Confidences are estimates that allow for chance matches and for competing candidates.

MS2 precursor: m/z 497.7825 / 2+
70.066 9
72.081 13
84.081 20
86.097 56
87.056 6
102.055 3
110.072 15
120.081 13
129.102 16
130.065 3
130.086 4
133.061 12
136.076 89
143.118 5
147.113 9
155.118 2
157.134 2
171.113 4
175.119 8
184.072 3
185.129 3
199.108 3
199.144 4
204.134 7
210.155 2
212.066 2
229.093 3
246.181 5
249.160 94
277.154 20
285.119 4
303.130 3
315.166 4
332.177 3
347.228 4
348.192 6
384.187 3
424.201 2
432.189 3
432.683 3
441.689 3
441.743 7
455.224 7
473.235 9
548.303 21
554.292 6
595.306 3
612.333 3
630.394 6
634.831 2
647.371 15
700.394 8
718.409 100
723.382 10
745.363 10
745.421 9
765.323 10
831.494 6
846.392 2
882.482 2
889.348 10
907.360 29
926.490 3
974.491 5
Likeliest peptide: YIAVSNTVK (prob. 0.99)
Modifications: none
Monoisotopic mass: 993.5495 Da
Explained intensity: 68%
Cleavages seen: 7 of 8
Peaks accounted for:
70.066 9 ?
72.081 13 V immonium
84.081 20 K-NH3 immonium
86.097 56 L/I immonium
87.056 6 N immonium
102.055 3 ?
110.072 15 ?
120.081 13 ?
129.102 16 y(1)-H2O
130.065 3 ?
130.086 4 y(1)-NH3
133.061 12 ?
136.076 89 Y immonium
143.118 5 internal-AV-CO
147.113 9 y(1)
155.118 2 ?
157.134 2 internal-IA-CO
171.113 4 internal-AV
175.119 8 ?
184.072 3 ?
185.129 3 internal-IA
199.108 3 ?
199.144 4 ?
204.134 7 ?
210.155 2 ?
212.066 2 ?
229.093 3 ?
246.181 5 y(2)
249.160 94 a(2)
277.154 20 b(2)
285.119 4 internal-SNT-H2O
303.130 3 internal-SNT
315.166 4 internal-NTV
332.177 3 ?
347.228 4 y(3)
348.192 6 b(3)
384.187 3 ?
424.201 2 ?
432.189 3 ?
432.683 3 ?
441.689 3 ?
441.743 7 ?
455.224 7 ?
473.235 9 ?
548.303 21 y(5)
554.292 6 ?
595.306 3 ?
612.333 3 ?
630.394 6 ?
634.831 2 ?
647.371 15 y(6)
700.394 8 y(7)-H2O
718.409 100 y(7)
723.382 10 ?
745.363 10 ?
745.421 9 ?
765.323 10 ?
831.494 6 y(8)
846.392 2 ?
882.482 2 ?
889.348 10 ?
907.360 29 ?
926.490 3 ?
974.491 5 ?

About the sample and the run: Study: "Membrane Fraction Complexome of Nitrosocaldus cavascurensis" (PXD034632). Taxon: Candidatus Nitrosocaldus cavascurensis. Sample details: material: cell membrane fraction; medium: freshwater medium with 1 mM ammonium chloride and 1 mM pyruvate; setting: bioreactor batch culture at 68 °C, pH 7.0; extract: n-dodecyl-beta-D-maltoside solubilized membrane proteins, blue-native PAGE gel bands. Proteolysis: trypsin. Acquisition was done on Q Exactive HF. Fragment m/z values are singly charged equivalents where a charge could be assigned, and as recorded otherwise.